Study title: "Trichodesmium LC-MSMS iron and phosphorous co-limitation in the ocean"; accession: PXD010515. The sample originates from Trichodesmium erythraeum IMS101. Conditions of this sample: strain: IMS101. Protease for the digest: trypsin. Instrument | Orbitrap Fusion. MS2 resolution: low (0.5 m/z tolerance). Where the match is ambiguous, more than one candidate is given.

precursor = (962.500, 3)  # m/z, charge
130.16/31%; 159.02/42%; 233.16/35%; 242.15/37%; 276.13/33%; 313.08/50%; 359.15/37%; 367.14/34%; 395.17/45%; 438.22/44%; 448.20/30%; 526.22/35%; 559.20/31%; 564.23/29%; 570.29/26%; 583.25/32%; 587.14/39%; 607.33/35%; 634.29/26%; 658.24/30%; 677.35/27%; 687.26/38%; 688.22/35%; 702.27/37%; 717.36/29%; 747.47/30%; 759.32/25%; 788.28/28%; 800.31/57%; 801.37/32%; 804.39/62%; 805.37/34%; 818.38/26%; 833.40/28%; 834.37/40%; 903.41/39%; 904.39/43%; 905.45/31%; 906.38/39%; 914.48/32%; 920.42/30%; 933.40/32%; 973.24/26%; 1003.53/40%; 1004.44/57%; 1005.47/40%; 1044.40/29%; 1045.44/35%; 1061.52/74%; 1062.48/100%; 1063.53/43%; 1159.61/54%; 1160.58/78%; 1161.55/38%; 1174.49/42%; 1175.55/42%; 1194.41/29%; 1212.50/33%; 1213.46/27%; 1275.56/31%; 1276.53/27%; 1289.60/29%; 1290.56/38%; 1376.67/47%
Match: QLAAAAPPEAYEILATTLQESQTELAR
Estimated probability: 0.99
PTMs: none; Molecular formula: C126H205N33O44; Calculated mass: 2884.4818 Da; Matched intensity: 29%; Bond coverage: 13 of 26; From protein: Nuclease SbcCD subunit C (Tery_1931, Q113Y8); Taxon: Trichodesmium erythraeum; Neutral mass: 2884.478 Da
Identified fragments: 1061.52 = y_9; 804.39 = y_7; 313.08 = b_3; 1376.67 = y_12; 438.22 = b_5-NH3; 1174.49 = y_10; 242.15 = b_2; 359.15 = y_3; 526.22 = b_6; 805.37 = y_7 M+1; 1212.50 = b_12; 933.40 = y_8; 1275.56 = y_11; 920.42 = b_10; 717.36 = y_6; 1044.40 = y_9-NH3; 1213.46 = b_12 M+1; 1276.53 = y_11 M+1